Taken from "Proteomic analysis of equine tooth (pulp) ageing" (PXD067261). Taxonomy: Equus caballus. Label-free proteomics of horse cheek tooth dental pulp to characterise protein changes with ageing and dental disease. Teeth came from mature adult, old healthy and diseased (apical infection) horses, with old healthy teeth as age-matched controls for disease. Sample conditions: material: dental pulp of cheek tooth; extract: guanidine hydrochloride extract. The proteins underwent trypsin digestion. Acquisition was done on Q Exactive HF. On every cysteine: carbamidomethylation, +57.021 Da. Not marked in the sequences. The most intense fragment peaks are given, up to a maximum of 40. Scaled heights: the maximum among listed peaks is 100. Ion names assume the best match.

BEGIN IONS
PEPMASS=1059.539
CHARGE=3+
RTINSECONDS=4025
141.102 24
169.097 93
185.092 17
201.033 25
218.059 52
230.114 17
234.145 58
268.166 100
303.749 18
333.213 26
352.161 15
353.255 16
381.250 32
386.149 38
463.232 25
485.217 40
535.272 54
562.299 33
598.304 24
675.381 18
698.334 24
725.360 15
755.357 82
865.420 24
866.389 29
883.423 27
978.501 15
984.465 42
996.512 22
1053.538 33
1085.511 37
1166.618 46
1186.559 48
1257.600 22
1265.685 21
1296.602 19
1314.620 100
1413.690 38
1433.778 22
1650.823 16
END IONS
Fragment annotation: 268.166 internal PAV; 1314.620 y13; 169.097 internal PA; 755.357 y7; 234.145 y2; 535.272 y5; 218.059 b2; 1186.559 y11; 984.465 y9; 485.217 b5; 1413.690 y14; 386.149 b4; 1085.511 y10; 562.299 internal PIDHV; 1053.538 p-H2O+++; 381.250 internal PAVL; 866.389 y8-NH3; 883.423 y8; 333.213 y3; 463.232 internal PIDH; 598.304 b6; 141.102 internal PA-CO; 698.334 y6; 1257.600 y12; 1296.602 y13-H2O; 230.114 internal TQ; 1650.823 b16; 352.161 internal DHV; 725.360 internal PIDHVY
Leading candidate: GCPAVLPIDHVYGTLGIVGATTTQGYSDVSK
Estimated confidence: 0.99
Mods: only the fixed ones; Formula: C140H222N36O46S; Explained intensity: 83%; Bonds covered: 17 of 30; Protein's organism: Equus caballus